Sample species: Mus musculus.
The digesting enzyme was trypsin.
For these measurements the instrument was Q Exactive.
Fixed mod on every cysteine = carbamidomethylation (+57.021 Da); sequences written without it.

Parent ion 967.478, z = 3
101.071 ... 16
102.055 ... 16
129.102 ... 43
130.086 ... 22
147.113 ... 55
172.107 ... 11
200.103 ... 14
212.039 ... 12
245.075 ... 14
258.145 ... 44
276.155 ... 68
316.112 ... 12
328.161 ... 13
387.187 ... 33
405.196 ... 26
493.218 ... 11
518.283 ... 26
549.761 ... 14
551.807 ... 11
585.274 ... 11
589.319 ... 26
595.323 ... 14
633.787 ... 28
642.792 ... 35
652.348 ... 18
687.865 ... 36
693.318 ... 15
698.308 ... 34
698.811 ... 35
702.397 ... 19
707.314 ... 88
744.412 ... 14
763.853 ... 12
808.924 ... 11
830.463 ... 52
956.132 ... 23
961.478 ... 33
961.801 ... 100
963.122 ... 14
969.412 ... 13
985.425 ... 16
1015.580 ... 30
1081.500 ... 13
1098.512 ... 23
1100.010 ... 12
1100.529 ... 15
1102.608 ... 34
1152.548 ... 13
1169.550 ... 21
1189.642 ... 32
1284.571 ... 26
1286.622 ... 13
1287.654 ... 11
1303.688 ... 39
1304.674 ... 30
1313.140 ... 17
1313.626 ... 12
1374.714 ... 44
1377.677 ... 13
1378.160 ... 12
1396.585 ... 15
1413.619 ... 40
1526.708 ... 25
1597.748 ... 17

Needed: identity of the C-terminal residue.
Lysine, symbol K.

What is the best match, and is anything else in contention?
{"QAQQERDELADEIANSSGKGALALEEK": 0.99}

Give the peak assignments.
101.071 is a1, 102.055 is imm. E, 129.102 is y1-H2O, 130.086 is y1-NH3, 147.113 is y1, 172.107 is a2, 200.103 is b2, 245.075 is DE internal, 258.145 is y2-H2O, 276.155 is y2, 316.112 is ADE internal, 328.161 is b3, 387.187 is y3-H2O, 405.196 is y3, 493.218 is b8²⁺, 518.283 is y4, 549.761 is b9²⁺, 551.807 is y11²⁺, 589.319 is y5, 595.323 is y12²⁺, 633.787 is b11-H2O²⁺, 642.792 is b11²⁺, 652.348 is y13²⁺, 687.865 is y14²⁺, 698.308 is b12-H2O²⁺, 698.811 is b12-NH3²⁺, 702.397 is y6, 707.314 is b12²⁺, 744.412 is y15²⁺, 763.853 is b13²⁺, 808.924 is y16²⁺, 830.463 is y8, 961.478 is precursor-H2O³⁺, 961.801 is precursor-NH3³⁺, 985.425 is b8, 1015.580 is y10, 1081.500 is b9-NH3, 1098.512 is b9, 1100.010 is b21²⁺, 1102.608 is y11, 1169.550 is b10, 1189.642 is y12, 1284.571 is b11, 1303.688 is y13, 1313.140 is b25²⁺, 1374.714 is y14, 1377.677 is b26²⁺, 1378.160 is y26-NH3²⁺, 1396.585 is b12-NH3, 1413.619 is b12, 1526.708 is b13, 1597.748 is b14

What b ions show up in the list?
b2, b3, b8, b9, b10, b11, b12, b13, b14, b21, b25 and b26.

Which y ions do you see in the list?
y1, y2, y3, y4, y5, y6, y8, y10, y11, y12, y13, y14, y15 and y16.